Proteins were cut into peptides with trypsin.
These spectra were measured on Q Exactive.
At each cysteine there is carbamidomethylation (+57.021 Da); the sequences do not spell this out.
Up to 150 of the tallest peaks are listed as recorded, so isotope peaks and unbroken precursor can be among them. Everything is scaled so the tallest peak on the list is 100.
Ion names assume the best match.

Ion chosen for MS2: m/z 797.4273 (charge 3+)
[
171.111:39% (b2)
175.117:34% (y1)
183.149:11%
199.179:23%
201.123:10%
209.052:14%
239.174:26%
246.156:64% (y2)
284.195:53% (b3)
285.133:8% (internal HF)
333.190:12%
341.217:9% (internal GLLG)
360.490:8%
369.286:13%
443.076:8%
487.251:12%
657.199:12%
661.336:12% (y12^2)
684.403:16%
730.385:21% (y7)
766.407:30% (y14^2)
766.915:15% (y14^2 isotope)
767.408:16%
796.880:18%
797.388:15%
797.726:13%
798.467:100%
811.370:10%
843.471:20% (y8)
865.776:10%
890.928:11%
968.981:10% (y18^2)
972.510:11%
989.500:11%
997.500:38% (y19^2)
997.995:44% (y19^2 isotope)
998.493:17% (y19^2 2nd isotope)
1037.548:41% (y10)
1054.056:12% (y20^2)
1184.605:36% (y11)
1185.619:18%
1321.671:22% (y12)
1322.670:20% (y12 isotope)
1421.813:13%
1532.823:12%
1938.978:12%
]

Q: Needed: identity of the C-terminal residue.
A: The residue is arginine (R).

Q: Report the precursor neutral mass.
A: Multiplying (m/z − 1.00728) by 3 gives a neutral mass of 2389.260 Da.

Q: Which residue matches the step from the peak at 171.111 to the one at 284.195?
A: The gap amounts to 113.084; the matching residue is leucine or isoleucine (L/I) at residue mass 113.084.

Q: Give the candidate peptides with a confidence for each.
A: LGLLGGSFNPIHFGHLGIAQDAR (high, 99%)

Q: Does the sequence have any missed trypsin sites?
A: None present.

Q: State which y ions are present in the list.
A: y1, y2, y7, y8, y10, y11, y12, y14, y18, y19 and y20.

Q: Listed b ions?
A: b2 and b3.